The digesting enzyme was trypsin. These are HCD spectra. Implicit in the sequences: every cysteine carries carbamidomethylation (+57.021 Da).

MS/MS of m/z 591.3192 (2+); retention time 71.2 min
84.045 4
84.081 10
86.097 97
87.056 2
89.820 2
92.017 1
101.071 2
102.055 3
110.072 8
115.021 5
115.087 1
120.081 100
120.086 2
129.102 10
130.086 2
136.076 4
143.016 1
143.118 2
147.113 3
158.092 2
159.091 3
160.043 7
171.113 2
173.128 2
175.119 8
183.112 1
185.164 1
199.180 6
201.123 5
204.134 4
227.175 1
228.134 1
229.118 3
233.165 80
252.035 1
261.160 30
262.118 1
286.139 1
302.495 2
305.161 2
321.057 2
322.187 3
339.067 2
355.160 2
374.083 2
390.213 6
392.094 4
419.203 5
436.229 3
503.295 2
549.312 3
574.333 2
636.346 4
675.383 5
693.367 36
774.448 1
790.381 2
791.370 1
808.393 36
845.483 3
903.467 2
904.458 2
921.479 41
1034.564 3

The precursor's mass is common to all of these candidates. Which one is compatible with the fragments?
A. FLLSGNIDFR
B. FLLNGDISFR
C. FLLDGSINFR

(C)
Matches (b and y ions) = 6 for A, 6 for B and 10 for C.

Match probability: 0.99
Matched peaks:
y1+	175.119
y2+	322.187
y3+	436.229
y4+	549.312
y5+	636.346
y6+	693.367
y7+	808.393
y8+	921.479
y9+	1034.564
b2+	261.160
y1-NH3+	158.092
y2-NH3+	305.161
y3-NH3+	419.203
y7-H2O+	790.381
y7-NH3+	791.370
y8-H2O+	903.467
y8-NH3+	904.458
a2+	233.165
SI-CO internal	173.128
SI-H2O internal	183.112
LL-CO internal	199.180
SI internal	201.123
LL internal	227.175
IN internal	228.134
LD internal	229.118
NF internal	262.118
LDG internal	286.139
immonium L/I	86.097
immonium N	87.056
immonium F	120.081